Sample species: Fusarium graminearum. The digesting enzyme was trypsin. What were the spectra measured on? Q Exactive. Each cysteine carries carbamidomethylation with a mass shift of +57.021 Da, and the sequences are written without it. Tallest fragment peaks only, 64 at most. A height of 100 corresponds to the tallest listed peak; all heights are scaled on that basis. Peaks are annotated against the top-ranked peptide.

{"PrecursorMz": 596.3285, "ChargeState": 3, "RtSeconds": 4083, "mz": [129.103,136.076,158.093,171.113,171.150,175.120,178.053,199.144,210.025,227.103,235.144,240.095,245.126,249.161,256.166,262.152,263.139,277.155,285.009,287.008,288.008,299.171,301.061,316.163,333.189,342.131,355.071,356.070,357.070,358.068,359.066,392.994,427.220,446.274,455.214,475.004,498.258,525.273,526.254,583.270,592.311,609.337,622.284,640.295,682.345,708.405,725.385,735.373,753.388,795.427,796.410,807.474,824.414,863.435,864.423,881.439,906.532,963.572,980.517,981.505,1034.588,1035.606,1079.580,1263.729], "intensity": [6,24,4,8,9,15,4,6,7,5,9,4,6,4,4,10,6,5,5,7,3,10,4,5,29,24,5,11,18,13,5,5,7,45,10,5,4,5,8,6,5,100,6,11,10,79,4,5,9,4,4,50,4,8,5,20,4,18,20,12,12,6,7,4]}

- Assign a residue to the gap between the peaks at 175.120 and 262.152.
  A difference of 87.032 is observed; it matches serine (S), residue mass 87.032.

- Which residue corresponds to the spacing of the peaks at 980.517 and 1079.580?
  Spacing 99.063 -> valine (V), residue mass 99.068.

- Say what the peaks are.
  y1 175.120, y2 262.152, y3 333.189, y4 446.274, y5 609.337, y6 708.405, y7 807.474, y8 906.532, y9 963.572, b2 171.113, b3 299.171, b5 525.273, b6 640.295, b7 753.388, b8 824.414, b9 881.439, b10 980.517, b11 1079.580, y1-NH3 158.093, y2-NH3 245.126, y3-NH3 316.163, y5-NH3 592.311, b6-H2O 622.284, b7-H2O 735.373, b9-H2O 863.435, b9-NH3 864.423, a7 725.385, int. VV-CO 171.150, int. VV 199.144, int. PE 227.103, int. VY-CO 235.144, int. YL-CO 249.161, int. GVV 256.166, int. VY 263.139, int. YL 277.155, int. PED 342.131, int. PEDI 455.214, int. PEDIA 526.254, int. PEDIAG 583.270, Imm-Y 136.076

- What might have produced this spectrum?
  LGQPEDIAGVVVYLASR
Confidence: 0.99
Competing matches: none in contention